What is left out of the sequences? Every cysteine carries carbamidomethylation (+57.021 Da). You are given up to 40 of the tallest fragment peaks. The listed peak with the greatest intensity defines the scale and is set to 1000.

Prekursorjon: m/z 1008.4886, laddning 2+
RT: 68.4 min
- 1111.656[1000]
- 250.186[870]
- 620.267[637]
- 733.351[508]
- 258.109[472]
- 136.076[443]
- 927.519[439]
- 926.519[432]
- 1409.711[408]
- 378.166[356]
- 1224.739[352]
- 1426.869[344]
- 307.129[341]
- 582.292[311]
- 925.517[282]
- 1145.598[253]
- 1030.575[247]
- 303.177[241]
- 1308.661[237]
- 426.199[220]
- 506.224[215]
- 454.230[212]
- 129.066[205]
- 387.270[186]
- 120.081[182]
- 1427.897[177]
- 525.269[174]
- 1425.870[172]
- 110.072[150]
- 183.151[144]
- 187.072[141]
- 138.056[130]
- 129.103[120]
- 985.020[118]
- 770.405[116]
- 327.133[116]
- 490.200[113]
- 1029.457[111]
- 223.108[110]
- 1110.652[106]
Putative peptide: AGEYSVTYDGFNTFTIPK[Label:13C(6)]
How sure: highly likely, 90%
Modifications: a heavy SILAC label on K18
Calculated monoisotopic mass: 2014.9620 Da
Precursor mass error: +0.3 ppm
Share of listed intensity explained: 30%
Measured neutral mass: 2014.963 Da
Order not shown by the fragments: A1-G2, Y4-V6, G10-I16, P17-K18
Labelled peaks: {"Imm-F": 120.081, "b2+": 129.066, "Imm-Y": 136.076, "y2+": 250.186, "b3+": 258.109, "b5-H2O+": 490.200, "y9+": 1030.575, "y10+": 1145.598, "y11+": 1308.661, "y12+": 1409.711}

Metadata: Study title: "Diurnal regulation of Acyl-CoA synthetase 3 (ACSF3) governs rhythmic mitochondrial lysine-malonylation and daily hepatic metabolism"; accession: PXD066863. Taxonomy: Mus musculus. Conditions of this sample: material: liver; genotype: Acsf3 knockdown (sh-Acsf3); time: 21 hour; extract: anti-malonyl-lysine antibody enrichment; spike-in: heavy SILAC liver reference mix. For digestion, trypsin was used. Instrument: Orbitrap Exploris 480, HCD.